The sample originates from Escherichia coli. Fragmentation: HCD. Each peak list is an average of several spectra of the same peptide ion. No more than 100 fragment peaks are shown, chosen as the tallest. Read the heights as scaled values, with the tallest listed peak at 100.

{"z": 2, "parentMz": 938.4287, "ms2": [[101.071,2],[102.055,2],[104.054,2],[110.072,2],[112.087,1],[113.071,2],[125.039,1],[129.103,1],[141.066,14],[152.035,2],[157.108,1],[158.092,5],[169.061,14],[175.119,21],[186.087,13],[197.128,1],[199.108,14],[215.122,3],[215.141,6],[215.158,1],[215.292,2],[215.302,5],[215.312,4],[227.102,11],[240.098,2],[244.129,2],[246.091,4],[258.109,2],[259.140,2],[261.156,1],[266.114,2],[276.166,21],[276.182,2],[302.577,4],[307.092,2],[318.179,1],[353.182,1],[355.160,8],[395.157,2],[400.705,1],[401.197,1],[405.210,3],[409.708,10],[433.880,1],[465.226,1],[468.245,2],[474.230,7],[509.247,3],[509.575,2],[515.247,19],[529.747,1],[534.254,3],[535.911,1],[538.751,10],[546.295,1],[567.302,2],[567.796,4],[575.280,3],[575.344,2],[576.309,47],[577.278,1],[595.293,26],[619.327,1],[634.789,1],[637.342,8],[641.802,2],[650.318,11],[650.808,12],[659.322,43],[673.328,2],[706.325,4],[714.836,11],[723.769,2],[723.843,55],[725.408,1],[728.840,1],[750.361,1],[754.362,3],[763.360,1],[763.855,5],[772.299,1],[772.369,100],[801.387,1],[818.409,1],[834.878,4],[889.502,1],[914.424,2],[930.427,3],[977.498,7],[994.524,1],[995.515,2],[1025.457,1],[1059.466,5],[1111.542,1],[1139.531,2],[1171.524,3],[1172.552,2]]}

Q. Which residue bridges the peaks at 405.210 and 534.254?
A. The gap is 129.044, which matches glutamate (E), residue mass 129.043.

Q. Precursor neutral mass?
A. That works out to 1874.843 Da: (m/z − 1.00728) × 2.

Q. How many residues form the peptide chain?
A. A total of 15 residues.

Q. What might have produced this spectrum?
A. {"M(+15.99)ANPEQLEEQREETR": "very strong"}

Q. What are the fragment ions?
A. 101.071: immonium Q | 102.055: immonium E | 104.054: immonium M | 112.087: immonium R-NH3 | 157.108: y1-H2O | 158.092: y1-NH3 | 175.119: y1 | 186.087: int(AN) | 199.108: int(PE-CO) | 227.102: int(PE) | 240.098: int(EQ-H2O) | 258.109: int(EQ) | 259.140: y2-NH3 | 276.166: y2 | 355.160: int(PEQ) | 405.210: y3 | 465.226: y7-H2O++ | 468.245: int(PEQL) | 474.230: y7++ | 529.747: y8-H2O++ | 534.254: y4 | 538.751: y8++ | 595.293: y9++ | 650.318: y10-H2O++ | 650.808: y10-NH3++ | 659.322: y10++ | 673.328: y5-NH3 | 714.836: y11-H2O++ | 723.843: y11++ | 763.360: y12-H2O++ | 763.855: y12-NH3++ | 772.369: y12++ | 801.387: y6-NH3 | 818.409: y6 | 930.427: y7-NH3 | 1059.466: y8-NH3 | 1172.552: y9-NH3

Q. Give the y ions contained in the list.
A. y1, y2, y3, y4, y6, y7, y8, y9, y10, y11 and y12.

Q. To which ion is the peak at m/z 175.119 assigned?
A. At m/z 175.119: y1, corresponding to the last residue (R), charge 1+.